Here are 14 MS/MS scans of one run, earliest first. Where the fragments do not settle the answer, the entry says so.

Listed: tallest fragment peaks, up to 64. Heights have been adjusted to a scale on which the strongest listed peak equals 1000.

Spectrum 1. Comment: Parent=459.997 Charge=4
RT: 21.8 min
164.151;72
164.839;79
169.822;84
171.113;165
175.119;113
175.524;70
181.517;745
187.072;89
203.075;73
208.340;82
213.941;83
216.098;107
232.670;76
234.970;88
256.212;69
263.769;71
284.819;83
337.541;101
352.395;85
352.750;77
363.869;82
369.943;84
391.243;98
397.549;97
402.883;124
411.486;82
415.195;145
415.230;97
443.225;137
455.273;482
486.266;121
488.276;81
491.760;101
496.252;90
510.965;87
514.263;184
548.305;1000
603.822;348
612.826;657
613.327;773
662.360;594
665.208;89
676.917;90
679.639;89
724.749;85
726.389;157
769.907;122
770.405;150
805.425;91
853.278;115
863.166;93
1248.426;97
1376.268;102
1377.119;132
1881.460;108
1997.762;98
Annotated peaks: 175.119: y1+ +R, 391.243: y6++, 455.273: y8++ +GA, 548.305: y10++ +GE, 612.826: y11++ +E, 662.360: y12++ +V, 726.389: y14++ +GA, 769.907: y15++ +S, 805.425: y16++ +A, 171.113: b2+ +VA, 443.225: b6+, 514.263: b7+ +A, 613.327: b8+ +V, 603.822: y11-H2O++, 496.252: b7-H2O+, 415.230: a6+, 486.266: a7+, 187.072: internal EG, 216.098: internal GAS, 770.405: y15++ 13C
Peptide: VAGASGAVEGEGALHSLRR
Certainty: secure, 99%
Modifications: none | Monoisotopic mass: 1835.9602 Da | Measured neutral mass: 1835.959 Da

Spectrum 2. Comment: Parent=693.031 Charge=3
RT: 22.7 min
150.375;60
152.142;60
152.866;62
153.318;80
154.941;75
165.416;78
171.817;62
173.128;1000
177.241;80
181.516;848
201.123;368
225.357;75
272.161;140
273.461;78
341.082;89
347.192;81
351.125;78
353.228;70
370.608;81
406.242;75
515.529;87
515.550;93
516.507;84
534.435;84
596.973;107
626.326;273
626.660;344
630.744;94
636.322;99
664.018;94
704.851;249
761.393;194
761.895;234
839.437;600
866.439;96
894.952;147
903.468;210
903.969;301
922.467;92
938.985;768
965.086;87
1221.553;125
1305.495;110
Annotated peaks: 347.192: y3+ +AEK, 636.322: y12++, 704.851: y13++ +H, 761.393: y14++ +L, 839.437: y16++ +GV, 903.468: y17++ +Q, 938.985: y18++ +A, 626.326: y18+++, 664.018: y19+++ +I, 201.123: b2+ +SI, 272.161: b3+ +A, 894.952: y17-NH3++, 173.128: a2+, 626.660: y18+++ 13C, 761.895: y14++ 13C, 903.969: y17++ 13C
Peptide: SIAQGVLHASQGDRNPVAEK
Certainty: probable, 90%
Modifications: none | Monoisotopic mass: 2076.0712 Da | Measured neutral mass: 2076.071 Da

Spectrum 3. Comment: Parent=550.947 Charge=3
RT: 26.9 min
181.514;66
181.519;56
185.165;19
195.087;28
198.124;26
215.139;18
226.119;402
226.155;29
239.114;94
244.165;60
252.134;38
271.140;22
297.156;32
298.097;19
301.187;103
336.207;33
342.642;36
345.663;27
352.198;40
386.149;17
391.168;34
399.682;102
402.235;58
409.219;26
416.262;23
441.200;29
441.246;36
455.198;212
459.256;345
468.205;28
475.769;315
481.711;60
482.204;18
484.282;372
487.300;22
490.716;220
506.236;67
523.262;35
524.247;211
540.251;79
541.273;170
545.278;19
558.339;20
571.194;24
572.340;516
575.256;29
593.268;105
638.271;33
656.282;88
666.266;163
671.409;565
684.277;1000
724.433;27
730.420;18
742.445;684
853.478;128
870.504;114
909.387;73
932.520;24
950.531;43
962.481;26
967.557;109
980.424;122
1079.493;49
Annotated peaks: 244.165: y2+ +PK, 301.187: y3+ +G, 402.235: y4+ +T, 459.256: y5+ +G, 572.340: y6+ +I, 671.409: y7+ +V, 336.207: y7++, 742.445: y8+ +A, 870.504: y9+ +Q, 967.557: y10+ +P, 484.282: y10++, 239.114: b2+ +HT, 352.198: b3+ +L, 409.219: b4+ +G, 524.247: b5+ +D, 684.277: b6+ +C(+57.02), 342.642: b6++, 391.168: b7++ +P, 909.387: b8+ +Q, 455.198: b8++, 980.424: b9+ +A, 490.716: b9++, 1079.493: b10+ +V, 540.251: b10++, 226.155: y2-H2O+, 441.246: y5-H2O+, 724.433: y8-H2O+, 853.478: y9-NH3+, 950.531: y10-NH3+, 475.769: y10-NH3++, 506.236: b5-H2O+, 666.266: b6-H2O+, 481.711: b9-H2O++, 482.204: b9-NH3++, 656.282: a6+, 198.124: internal PQ-CO, 215.139: internal TL, 226.119: internal PQ, 297.156: internal PQA, 386.149: internal C(+57.02)PQ
Peptide: HTLGDC(+57.02)PQAVIGTGPK
Certainty: secure, 99%
Modifications: carbamidomethylation on C6 | Monoisotopic mass: 1649.8195 Da | Measured neutral mass: 1649.819 Da
Probable co-eluting peptide: C(+57.02)GSDLSHGATDKAGLTAAAAVAR, charge 4, m/z 550.78; its peaks: 416.262: y4+, 487.300: y5+, 558.339: y6+, 730.420: y8+

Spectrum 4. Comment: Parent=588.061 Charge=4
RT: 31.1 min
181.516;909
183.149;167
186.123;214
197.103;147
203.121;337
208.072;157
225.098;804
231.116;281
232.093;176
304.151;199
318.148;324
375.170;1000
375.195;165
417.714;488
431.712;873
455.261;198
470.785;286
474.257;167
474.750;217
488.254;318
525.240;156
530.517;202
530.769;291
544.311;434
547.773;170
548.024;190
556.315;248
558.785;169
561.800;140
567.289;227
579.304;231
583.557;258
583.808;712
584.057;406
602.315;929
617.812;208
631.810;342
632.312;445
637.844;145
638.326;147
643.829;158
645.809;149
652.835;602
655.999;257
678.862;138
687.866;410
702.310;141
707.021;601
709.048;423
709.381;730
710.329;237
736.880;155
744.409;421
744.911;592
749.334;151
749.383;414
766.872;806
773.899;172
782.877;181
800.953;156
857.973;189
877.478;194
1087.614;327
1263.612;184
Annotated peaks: 602.315: y6+, 749.383: y7+ +F, 375.195: y7++, 877.478: y8+ +K, 1087.614: y10+ +PI, 544.311: y10++, 687.866: y13++ +TGE, 744.409: y14++ +I, 800.953: y15++ +I, 857.973: y16++ +N, 709.048: y20+++, 225.098: b2+ +SH, 318.148: b6++, 749.334: b7+ +N, 375.170: b7++, 431.712: b8++ +I, 488.254: b9++ +I, 567.289: b11++ +TG, 631.810: b12++ +E, 736.880: b14++ +PI, 678.862: y13-H2O++, 197.103: a2+, 583.557: parent-H2O++++, 583.808: parent-NH3++++, 186.123: internal GK, 455.261: internal PTAGK, 584.057: parent-NH3++++ 13C, 632.312: b12++ 13C, 709.381: y20+++ 13C, 744.911: y14++ 13C
Peptide: SHSVSHNIITGEPIKFPTAGKE
Certainty: probable, 90%
Modifications: none | Monoisotopic mass: 2348.2125 Da | Measured neutral mass: 2348.215 Da

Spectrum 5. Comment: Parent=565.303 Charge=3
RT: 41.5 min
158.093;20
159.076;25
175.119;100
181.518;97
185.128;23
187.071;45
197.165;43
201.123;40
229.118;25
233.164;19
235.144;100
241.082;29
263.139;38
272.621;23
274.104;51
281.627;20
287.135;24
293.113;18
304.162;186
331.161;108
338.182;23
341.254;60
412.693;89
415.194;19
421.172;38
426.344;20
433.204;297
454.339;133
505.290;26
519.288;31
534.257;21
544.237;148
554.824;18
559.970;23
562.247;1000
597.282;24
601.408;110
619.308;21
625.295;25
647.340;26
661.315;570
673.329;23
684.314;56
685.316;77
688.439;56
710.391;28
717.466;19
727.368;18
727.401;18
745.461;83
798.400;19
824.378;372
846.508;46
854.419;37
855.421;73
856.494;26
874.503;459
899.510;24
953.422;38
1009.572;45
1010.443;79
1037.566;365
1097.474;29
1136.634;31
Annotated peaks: 175.119: y1+ +R, 338.182: y2+ +Y, 597.282: y4+ +QM, 684.314: y5+ +S, 854.419: y7+ +GL, 727.401: b7+, 158.093: y1-NH3+
Peptide: EKALSPTIGLSQMYR
Certainty: probable, 90%
Modifications: none | Monoisotopic mass: 1692.8869 Da | Measured neutral mass: 1692.887 Da

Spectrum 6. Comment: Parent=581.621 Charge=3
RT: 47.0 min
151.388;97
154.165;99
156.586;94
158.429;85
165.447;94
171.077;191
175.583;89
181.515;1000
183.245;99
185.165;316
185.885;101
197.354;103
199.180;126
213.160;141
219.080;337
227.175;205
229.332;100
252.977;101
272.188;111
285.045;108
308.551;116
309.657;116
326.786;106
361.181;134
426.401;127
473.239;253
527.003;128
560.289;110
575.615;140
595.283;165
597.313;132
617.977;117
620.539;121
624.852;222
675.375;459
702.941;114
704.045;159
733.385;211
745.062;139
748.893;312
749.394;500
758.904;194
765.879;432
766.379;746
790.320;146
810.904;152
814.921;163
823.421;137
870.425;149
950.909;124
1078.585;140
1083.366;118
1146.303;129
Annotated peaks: 1078.585: y9+, 624.852: y11++ +GL, 675.375: y12++ +T, 748.893: y13++ +M(+15.99), 219.080: a2+, 560.289: parent-CH4SO+++, 575.615: parent-H2O+++, 749.394: y13++ 13C
Peptide: DMM(+15.99)TGLELDHPNIIK
Certainty: probable, 90%
Modifications: oxidation on M3 | Monoisotopic mass: 1741.8379 Da | Measured neutral mass: 1741.841 Da

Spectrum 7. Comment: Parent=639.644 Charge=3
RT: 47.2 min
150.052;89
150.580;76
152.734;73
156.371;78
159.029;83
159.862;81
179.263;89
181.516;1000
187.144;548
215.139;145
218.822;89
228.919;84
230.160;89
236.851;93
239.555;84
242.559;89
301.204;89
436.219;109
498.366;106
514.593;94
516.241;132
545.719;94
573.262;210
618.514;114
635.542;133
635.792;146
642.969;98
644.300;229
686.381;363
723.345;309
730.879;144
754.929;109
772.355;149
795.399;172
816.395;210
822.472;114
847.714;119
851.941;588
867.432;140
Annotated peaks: 516.241: y4+, 573.262: y5+ +G, 644.300: y6+ +A, 723.345: y12++, 816.395: y14++ +SV, 772.355: b7+, 867.432: b8-H2O+
Peptide: EGVSVYHLM(+15.99)LQAGPEDR
Certainty: probable, 90%
Modifications: oxidation on M9 | Monoisotopic mass: 1915.9098 Da | Measured neutral mass: 1915.910 Da

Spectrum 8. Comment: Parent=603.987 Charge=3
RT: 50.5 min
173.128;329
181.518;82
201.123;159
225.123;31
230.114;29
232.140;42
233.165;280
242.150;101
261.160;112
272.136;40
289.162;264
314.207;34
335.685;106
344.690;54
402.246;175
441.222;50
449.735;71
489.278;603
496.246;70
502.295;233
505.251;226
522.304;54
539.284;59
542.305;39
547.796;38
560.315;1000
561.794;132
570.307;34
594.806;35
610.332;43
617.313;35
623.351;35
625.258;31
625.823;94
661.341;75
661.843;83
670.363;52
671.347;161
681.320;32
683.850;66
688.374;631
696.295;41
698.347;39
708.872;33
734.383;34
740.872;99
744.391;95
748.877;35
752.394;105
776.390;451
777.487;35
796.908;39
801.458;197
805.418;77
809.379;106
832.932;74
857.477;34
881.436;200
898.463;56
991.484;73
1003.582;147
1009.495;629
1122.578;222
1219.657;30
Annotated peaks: 232.140: y2+ +GR, 289.162: y3+ +G, 402.246: y4+ +L, 489.278: y5+ +S, 560.315: y6+ +A, 688.374: y7+ +Q, 344.690: y7++, 801.458: y8+ +L, 748.877: y14++, 805.418: y15++ +L, 201.123: b2+ +SL, 314.207: b3+ +L, 522.304: b5+ +AH, 623.351: b6+ +T, 752.394: b7+ +E, 881.436: b8+ +E, 441.222: b8++, 1009.495: b9+ +Q, 505.251: b9++, 1122.578: b10+ +L, 561.794: b10++, 625.823: b11++ +Q, 661.341: b12++ +A, 272.136: y3-NH3+, 542.305: y6-H2O+, 670.363: y7-H2O+, 671.347: y7-NH3+, 335.685: y7-H2O++, 796.908: y15-NH3++, 734.383: b7-H2O+, 991.484: b9-H2O+, 496.246: b9-H2O++, 617.313: b11-NH3++, 173.128: a2+, 242.150: internal QL, 661.843: b12++ 13C
Peptide: SLLAHTEEQLQASLGGR
Certainty: secure, 99%
Modifications: none | Monoisotopic mass: 1808.9381 Da | Measured neutral mass: 1808.939 Da

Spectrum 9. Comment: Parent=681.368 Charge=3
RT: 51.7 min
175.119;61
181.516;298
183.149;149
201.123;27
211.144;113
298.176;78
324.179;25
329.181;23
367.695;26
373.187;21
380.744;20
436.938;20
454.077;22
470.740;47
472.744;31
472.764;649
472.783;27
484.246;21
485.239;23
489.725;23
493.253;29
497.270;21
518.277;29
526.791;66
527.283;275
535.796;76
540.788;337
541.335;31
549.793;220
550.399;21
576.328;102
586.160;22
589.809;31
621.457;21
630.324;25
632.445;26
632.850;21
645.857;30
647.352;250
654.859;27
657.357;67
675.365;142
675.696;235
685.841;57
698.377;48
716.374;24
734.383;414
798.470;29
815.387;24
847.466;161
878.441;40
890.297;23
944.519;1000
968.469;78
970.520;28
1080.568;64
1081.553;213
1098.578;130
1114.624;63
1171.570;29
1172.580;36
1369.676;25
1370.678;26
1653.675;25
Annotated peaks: 175.119: y1+ +R, 647.352: y5+, 324.179: y5++, 734.383: y6+ +S, 367.695: y6++, 847.466: y7+ +I, 944.519: y8+ +P, 472.764: y8++, 1114.624: y10+ +GI, 815.387: b7+, 493.253: b9++ +LG, 1098.578: b10+ +I, 549.793: b10++, 654.859: b12++ +PI, 698.377: b13++ +S, 630.324: y5-NH3+, 716.374: y6-H2O+, 968.469: b9-NH3+, 484.246: b9-H2O++, 1080.568: b10-H2O+, 1081.553: b10-NH3+, 540.788: b10-H2O++, 589.809: b11-NH3++, 645.857: b12-H2O++, 675.365: parent-H2O+++, 675.696: parent-NH3+++, 183.149: internal IP-CO, 201.123: internal IS, 211.144: internal IP, 298.176: internal PIS
Peptide: QGDKEKELGIPISPLFDR
Certainty: uncertain, 60%
Other candidates: QGDKEKELGLPISPLFDR, outside chance, 30%
Leucine and isoleucine cannot be told apart here.
Measured neutral mass: 2041.082 Da

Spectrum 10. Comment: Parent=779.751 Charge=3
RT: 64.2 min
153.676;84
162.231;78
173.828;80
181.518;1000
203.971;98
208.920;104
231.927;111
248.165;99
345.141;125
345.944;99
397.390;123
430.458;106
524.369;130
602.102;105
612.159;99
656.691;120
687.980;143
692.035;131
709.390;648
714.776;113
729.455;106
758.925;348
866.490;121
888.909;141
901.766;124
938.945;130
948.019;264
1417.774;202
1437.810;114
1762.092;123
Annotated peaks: 1417.774: y13+, 709.390: y13++, 758.925: y14++ +V, 345.141: b3+ +TNE
Peptide: TNEVYTLVPPNAMVHNIVIGR
Certainty: uncertain, 60%
Other candidates: anything else, uncertain, 40%
Measured neutral mass: 2336.231 Da

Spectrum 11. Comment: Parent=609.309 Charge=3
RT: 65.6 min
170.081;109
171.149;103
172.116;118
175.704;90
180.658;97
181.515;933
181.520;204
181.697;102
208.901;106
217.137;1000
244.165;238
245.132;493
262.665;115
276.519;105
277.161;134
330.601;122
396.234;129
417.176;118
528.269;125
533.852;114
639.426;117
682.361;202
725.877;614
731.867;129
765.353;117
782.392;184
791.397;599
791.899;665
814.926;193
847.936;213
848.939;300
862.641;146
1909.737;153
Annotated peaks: 244.165: y2+ +PK, 682.361: y12++, 725.877: y13++ +S, 791.397: y14++ +M, 847.936: y15++ +L, 245.132: b2+ +ML, 782.392: y14-H2O++, 217.137: a2+, 791.899: y14++ 13C
Peptide: MLMSIVDM(+15.99)VKDTTTPK
Certainty: probable, 90%
Modifications: oxidation on M8 | Monoisotopic mass: 1824.9035 Da | Measured neutral mass: 1824.905 Da

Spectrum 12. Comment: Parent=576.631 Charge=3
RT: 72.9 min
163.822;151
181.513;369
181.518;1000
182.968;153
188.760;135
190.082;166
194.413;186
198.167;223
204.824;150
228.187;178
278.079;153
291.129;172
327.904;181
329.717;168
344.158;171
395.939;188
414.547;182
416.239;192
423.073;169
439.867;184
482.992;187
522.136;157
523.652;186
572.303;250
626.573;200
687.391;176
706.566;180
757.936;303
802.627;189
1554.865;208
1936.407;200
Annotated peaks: 190.082: y2+ +GN, 291.129: y3+ +T, 572.303: y6+ +PIA, 344.158: y4-H2O+
Peptide: GNSIQTIEALEPIATGN
Certainty: uncertain, 60%
Other candidates: anything else, uncertain, 40%
Measured neutral mass: 1726.871 Da

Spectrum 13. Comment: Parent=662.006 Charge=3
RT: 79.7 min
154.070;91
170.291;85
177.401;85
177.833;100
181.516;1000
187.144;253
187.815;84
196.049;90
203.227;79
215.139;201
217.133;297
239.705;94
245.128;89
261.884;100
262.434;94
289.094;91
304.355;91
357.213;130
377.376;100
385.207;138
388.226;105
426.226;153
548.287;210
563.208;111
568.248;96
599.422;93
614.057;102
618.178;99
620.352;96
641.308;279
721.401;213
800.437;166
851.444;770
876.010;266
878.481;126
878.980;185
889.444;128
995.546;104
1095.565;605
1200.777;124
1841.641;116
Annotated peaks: 641.308: y5+, 851.444: y7+ +PL, 426.226: y7++, 1095.565: y9+ +PF, 548.287: y9++, 215.139: b2+ +TL, 889.444: b8+, 187.144: a2+
Peptide: TLTVTNVC(+57.02)PFPLSFTMR
Certainty: probable, 90%
Modifications: carbamidomethylation on C8 | Monoisotopic mass: 1982.9958 Da | Measured neutral mass: 1982.996 Da

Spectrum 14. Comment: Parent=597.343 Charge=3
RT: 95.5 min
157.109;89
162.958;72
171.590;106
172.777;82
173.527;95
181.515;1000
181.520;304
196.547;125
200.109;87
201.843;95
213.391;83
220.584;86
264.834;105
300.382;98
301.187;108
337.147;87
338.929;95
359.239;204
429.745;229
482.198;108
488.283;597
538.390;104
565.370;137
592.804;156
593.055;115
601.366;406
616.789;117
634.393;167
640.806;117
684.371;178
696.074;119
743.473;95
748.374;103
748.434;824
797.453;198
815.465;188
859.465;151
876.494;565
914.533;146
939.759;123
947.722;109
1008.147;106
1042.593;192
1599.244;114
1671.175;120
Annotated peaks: 359.239: y3+ +ALR, 488.283: y4+ +E, 601.366: y5+ +L, 301.187: y5++, 748.434: y6+ +F, 876.494: y7+ +Q, 565.370: b6+, 815.465: b8+ +SY, 914.533: b9+ +V, 1042.593: b10+ +Q, 157.109: y1-H2O+, 859.465: y7-NH3+, 429.745: y7-H2O++, 634.393: b7-H2O+, 797.453: b8-H2O+
Peptide: APVLALSYVQFLEALR
Certainty: probable, 90%
Modifications: none | Monoisotopic mass: 1789.0138 Da | Measured neutral mass: 1789.007 Da

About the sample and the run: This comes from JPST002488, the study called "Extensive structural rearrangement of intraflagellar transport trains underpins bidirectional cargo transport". The sample under study is from Chlamydomonas reinhardtii. Sample conditions: strain: CC-4422 (dhc1b-3, mt+); genotype: dhc1b-3 temperature-sensitive dynein-2 heavy chain mutant; material: cilia; treatment: 34 °C for 10 hours, in situ DSSO cross-linking; medium: Tris-acetate-phosphate (TAP); extract: DSSO cross-linked peptides, size exclusion chromatography fraction; fraction: SEC C4. The proteins underwent trypsin digestion. Instrument | Orbitrap Eclipse.